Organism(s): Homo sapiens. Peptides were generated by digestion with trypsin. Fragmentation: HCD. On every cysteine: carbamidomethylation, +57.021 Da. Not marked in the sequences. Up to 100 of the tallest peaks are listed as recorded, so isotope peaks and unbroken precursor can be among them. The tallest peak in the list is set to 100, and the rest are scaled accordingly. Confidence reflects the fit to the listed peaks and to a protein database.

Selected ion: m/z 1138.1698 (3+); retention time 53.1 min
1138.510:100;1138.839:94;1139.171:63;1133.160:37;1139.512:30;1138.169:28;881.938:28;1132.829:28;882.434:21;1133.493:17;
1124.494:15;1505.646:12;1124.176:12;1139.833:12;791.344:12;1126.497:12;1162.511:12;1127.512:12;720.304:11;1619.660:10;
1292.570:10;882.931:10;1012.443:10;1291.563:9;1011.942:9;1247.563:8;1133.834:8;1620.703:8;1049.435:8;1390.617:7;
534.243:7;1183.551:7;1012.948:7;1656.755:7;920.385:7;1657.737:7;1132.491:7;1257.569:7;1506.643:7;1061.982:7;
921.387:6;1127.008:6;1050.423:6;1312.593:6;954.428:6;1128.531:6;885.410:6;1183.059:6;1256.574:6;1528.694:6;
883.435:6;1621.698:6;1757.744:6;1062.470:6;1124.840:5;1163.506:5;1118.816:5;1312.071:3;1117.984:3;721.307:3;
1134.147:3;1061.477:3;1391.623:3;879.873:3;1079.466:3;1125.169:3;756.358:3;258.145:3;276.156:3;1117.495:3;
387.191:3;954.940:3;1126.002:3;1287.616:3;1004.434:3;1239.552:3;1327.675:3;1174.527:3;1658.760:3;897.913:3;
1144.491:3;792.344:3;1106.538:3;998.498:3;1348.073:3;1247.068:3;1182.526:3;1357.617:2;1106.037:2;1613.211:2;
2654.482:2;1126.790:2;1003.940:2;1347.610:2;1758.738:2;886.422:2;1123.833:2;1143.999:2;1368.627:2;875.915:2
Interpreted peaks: y2 276.156, y4 534.243, y6 720.304, y7 791.344, y8 920.385, y9 1049.435, y10 1162.511, y11 1291.563, y12 1390.617, y13 1505.646, b6 756.358, b7 885.410, b8 998.498, b10 1256.574, b11 1357.617, b13 1528.694, b14 1656.755, b16^2 954.428, b17^2 1011.942, b18^2 1061.477, b19^2 1126.002, b20^2 1182.526, b21^2 1247.068, y2-H2O 258.145, y3-H2O 387.191, b10-NH3 1239.552, b19-NH3^2 1117.495, parent-NH3^3 1132.491, parent^3 1138.169, y6 M+1 721.307, y7 M+1 792.344, y8 M+1 921.387, b17^2 M+1 1012.443, b17^2 M+2 1012.948, b18^2 M+1 1061.982, parent^3 M+1 1138.510, parent^3 M+2 1138.839, parent^3 M+3 1139.171, y10 M+1 1163.506, b10 M+1 1257.569, y11 M+1 1292.570, y12 M+1 1391.623, y13 M+1 1506.643
Rank 1: [Carbamyl]-VAQREEELEETGNQHNDVEIEEAGEEEEK, 99%
Modifications: carbamylation on the N-terminus | Theoretical neutral mass: 3411.4822 Da | Precursor mass error: +1.6 ppm | Bonds covered: 17 of 28 | Protein: Pinin (PNN, Q9H307) | Position in protein: 312-340 | Order not shown by the fragments: V1-E6, G12-N13, H15-N16, G24-E25, E28-K29